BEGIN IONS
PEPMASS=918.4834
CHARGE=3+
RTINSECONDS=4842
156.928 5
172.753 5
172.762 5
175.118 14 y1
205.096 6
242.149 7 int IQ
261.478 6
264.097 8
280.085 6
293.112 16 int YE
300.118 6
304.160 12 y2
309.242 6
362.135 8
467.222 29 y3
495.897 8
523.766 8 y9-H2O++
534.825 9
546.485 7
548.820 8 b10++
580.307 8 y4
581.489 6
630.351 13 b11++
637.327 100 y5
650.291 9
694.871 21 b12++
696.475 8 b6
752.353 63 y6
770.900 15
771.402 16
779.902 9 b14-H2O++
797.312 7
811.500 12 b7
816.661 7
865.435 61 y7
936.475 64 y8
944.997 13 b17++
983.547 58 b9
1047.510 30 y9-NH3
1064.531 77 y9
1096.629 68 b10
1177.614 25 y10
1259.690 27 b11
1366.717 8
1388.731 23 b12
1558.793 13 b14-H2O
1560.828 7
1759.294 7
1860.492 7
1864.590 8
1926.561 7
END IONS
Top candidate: ISILRLDGDLYESTIQALDGLYER
Reliability: very high
Modifications: none | Formula: C122H197N31O41 | Precursor mass error: +0.0 ppm | Precursor neutral mass: 2752.428 Da

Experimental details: The sample was prepared from Mycolicibacterium smegmatis. Experimental condition: material: cells; genotype: ApeB-FLAG; treatment: anhydrotetracycline induction; dose: 10 ng/mL anhydrotetracycline; time: stationary phase (24 h); medium: Middlebrook 7H9 with 0.2% glycerol and 0.05% Tween 80; extract: anti-FLAG immunoprecipitation eluate. The protein sample was treated with trypsin for digestion. The mass spectrometer used was Orbitrap Fusion Lumos, with HCD as the fragmentation method.